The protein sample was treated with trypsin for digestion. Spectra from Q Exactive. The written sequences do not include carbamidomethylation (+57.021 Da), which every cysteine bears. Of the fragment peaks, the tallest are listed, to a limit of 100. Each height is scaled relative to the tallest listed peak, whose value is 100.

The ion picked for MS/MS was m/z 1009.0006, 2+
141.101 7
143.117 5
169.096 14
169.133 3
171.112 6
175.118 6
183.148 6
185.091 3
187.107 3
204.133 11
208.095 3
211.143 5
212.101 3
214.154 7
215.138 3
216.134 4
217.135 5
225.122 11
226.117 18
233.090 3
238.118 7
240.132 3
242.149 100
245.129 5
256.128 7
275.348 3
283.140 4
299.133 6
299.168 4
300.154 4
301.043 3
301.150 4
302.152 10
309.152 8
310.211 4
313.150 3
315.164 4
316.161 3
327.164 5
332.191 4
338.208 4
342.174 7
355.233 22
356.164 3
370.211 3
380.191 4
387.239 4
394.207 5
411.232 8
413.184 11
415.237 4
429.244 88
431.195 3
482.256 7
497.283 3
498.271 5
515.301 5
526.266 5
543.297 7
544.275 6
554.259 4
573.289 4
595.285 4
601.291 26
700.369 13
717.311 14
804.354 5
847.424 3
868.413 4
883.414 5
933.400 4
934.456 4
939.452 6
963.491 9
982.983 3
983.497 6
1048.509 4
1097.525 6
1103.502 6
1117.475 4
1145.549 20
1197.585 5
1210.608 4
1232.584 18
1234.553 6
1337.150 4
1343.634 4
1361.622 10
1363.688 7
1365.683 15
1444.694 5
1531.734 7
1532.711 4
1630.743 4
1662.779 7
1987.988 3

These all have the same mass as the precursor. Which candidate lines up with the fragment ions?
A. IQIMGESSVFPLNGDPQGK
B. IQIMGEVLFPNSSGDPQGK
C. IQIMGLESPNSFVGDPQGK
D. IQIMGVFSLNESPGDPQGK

C - IQIMGLESPNSFVGDPQGK. In terms of matched b and y ions, the counts are 10 for A, 10 for B, 18 for C and 10 for D.

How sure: 99%
Assigned peaks: 204.133 (y2), 332.191 (y3), 429.244 (y4), 544.275 (y5), 601.291 (y6), 700.369 (y7), 847.424 (y8), 934.456 (y9), 1048.509 (y10), 1145.549 (y11), 573.289 (y11++), 1232.584 (y12), 1361.622 (y13), 1531.734 (y15), 1662.779 (y16), 242.149 (b2), 355.233 (b3), 543.297 (b5), 187.107 (y2-NH3), 315.164 (y3-NH3), 411.232 (y4-H2O), 1343.634 (y13-H2O), 225.122 (b2-NH3), 338.208 (b3-NH3), 526.266 (b5-NH3), 214.154 (a2), 515.301 (a5), 143.117 (internal GL-CO), 171.112 (internal GL), 185.091 (internal SP), 212.101 (internal PN), 217.135 (internal IM-CO), 226.117 (internal PQ), 245.129 (internal IM), 283.140 (internal PQG), 299.133 (internal SPN), 300.154 (internal GLE), 302.152 (internal IMG), 415.237 (internal IMGL), 431.195 (internal MGLE)